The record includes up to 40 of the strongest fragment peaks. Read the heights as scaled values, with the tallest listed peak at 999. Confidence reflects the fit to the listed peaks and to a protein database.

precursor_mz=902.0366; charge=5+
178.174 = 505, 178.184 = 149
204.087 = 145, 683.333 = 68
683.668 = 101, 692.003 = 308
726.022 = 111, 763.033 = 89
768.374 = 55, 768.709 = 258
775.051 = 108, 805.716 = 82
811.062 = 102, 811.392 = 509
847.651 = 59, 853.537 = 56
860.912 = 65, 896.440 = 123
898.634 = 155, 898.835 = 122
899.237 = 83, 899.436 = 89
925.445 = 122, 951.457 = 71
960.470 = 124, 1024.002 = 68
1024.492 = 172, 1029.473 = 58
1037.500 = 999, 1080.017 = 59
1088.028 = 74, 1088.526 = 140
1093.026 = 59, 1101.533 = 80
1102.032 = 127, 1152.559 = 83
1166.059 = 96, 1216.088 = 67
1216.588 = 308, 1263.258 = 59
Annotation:
- 683.333: b16^3
- 683.668: b16^3 13C
- 692.003: y16^3
- 726.022: b17^3
- 768.374: b12^2
- 768.709: b18^3
- 811.392: b19^3
- 860.912: y13^2
- 896.440: b14^2
- 951.457: b15-18^2
- 960.470: b15^2
- 1024.492: b16^2
- 1037.500: y16^2
- 1080.017: b17-17^2
- 1088.526: b17^2
- 1093.026: y17-17^2
- 1101.533: y17^2
- 1102.032: y17^2 13C
- 1152.559: b18^2
- 1216.588: b19^2
First choice: HHLLQ[+0.9840]QQQQQQHQQQQQQQPQQQQQQHQQQQQQQR via the M+1 peak
Confidence: 0.50
Observed mass: 4505.147 Da (M+1 peak)

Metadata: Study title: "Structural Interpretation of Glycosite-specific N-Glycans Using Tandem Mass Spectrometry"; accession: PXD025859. Experimental condition: organism: Mus musculus; material: brain; treatment: hexosaminidase. The proteins had been digested by trypsin. The spectra come from Orbitrap Fusion Lumos, and fragmentation was by HCD.